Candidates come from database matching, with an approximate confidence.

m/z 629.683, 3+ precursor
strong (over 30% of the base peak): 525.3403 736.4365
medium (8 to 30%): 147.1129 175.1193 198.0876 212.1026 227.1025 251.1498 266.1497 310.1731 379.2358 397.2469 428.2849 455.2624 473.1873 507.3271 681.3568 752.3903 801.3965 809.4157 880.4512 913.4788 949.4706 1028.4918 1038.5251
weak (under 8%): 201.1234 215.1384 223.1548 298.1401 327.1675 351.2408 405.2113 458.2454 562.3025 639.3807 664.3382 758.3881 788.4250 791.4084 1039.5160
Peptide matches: {"KPSAAPEAGASALPNPPALK": "99%"}
Molecular formula: C84H139N23O26 | Theoretical neutral mass: 1886.0262 Da | Share of listed intensity explained: 68% | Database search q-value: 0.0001 | Protein: Homeobox protein cut-like 1 (CUX1, P39880) | Measured neutral mass: 1886.027 Da | Residues the ladder does not order: K1-A5, P6-E7, S11-A12, P17-L19
Assignments:
y1: 147.1129
y4: 428.2849
y5: 525.3403
y6: 639.3807
y7: 736.4365
b5: 455.2624
b7: 681.3568
b8: 752.3903
b9: 809.4157
b9^2: 405.2113
b10: 880.4512
b12: 1038.5251
b9-H2O: 791.4084
b11-H2O: 949.4706
internal PN: 212.1026
internal PE: 227.1025
internal PPA: 266.1497
internal APE: 298.1401
internal PSAA: 327.1675
internal PPAL: 379.2358

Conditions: Species of origin: Homo sapiens. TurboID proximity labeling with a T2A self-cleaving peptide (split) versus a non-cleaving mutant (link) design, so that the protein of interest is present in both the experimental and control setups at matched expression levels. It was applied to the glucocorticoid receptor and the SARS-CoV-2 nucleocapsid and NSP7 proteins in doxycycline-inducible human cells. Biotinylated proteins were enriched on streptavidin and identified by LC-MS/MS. Proteins were cut into peptides with trypsin. The data come from Q Exactive HF. Fragment m/z values are singly charged equivalents where a charge could be assigned, and as recorded otherwise.